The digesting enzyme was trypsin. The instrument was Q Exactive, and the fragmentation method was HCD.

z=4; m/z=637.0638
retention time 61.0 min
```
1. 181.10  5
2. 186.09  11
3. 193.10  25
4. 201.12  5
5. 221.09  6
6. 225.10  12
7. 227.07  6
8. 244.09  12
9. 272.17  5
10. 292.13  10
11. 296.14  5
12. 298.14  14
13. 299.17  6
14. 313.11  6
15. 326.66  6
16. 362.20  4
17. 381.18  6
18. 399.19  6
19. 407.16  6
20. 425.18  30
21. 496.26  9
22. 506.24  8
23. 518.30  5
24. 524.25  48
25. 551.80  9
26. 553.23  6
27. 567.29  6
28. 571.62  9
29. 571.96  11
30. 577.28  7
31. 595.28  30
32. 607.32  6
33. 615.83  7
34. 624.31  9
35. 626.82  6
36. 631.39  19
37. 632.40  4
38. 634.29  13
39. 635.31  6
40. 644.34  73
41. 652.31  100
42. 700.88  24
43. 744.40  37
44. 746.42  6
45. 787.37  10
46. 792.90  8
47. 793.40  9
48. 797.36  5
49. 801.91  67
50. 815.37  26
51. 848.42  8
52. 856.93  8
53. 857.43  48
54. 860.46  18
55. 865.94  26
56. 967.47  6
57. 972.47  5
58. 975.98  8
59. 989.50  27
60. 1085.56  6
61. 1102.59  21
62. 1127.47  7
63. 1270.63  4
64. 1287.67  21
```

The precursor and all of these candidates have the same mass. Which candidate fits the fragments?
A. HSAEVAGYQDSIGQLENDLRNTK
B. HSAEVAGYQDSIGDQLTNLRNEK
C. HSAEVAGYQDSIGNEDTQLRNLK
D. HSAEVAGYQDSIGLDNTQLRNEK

Answer: A (HSAEVAGYQDSIGQLENDLRNTK). The number of matched b and y ions is 25 for A, 17 for B, 17 for C and 17 for D.

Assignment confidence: 0.99
Peak annotations: 186.09 -> int. GQ | 193.10 -> int. GY-CO | 201.12 -> int. SI | 221.09 -> int. GY | 225.10 -> b2 | 244.09 -> int. QD | 292.13 -> int. YQ | 296.14 -> b3 | 298.14 -> b6^2+ | 299.17 -> int. IGQ | 326.66 -> b7^2+ | 362.20 -> y3 | 399.19 -> b8-H2O^2+ | 407.16 -> b4-H2O | 425.18 -> b4 | 506.24 -> b5-H2O | 518.30 -> y4 | 524.25 -> b5 | 551.80 -> y9^2+ | 567.29 -> a6 | 577.28 -> b6-H2O | 595.28 -> b6 | 607.32 -> y10-NH3^2+ | 615.83 -> y10^2+ | 624.31 -> a7 | 631.39 -> y5 | 634.29 -> b7-H2O | 644.34 -> y11^2+ | 652.31 -> b7 | 700.88 -> y12^2+ | 744.40 -> y13^2+ | 746.42 -> y6 | 787.37 -> a8 | 792.90 -> y14-H2O^2+ | 793.40 -> y14-NH3^2+ | 797.36 -> b8-H2O | 801.91 -> y14^2+ | 815.37 -> b8 | 856.93 -> y15-H2O^2+ | 857.43 -> y15-NH3^2+ | 860.46 -> y7 | 865.94 -> y15^2+ | 967.47 -> y17-NH3^2+ | 972.47 -> y8-NH3 | 975.98 -> y17^2+ | 989.50 -> y8 | 1085.56 -> y9-NH3 | 1102.59 -> y9 | 1127.47 -> b11-H2O | 1287.67 -> y11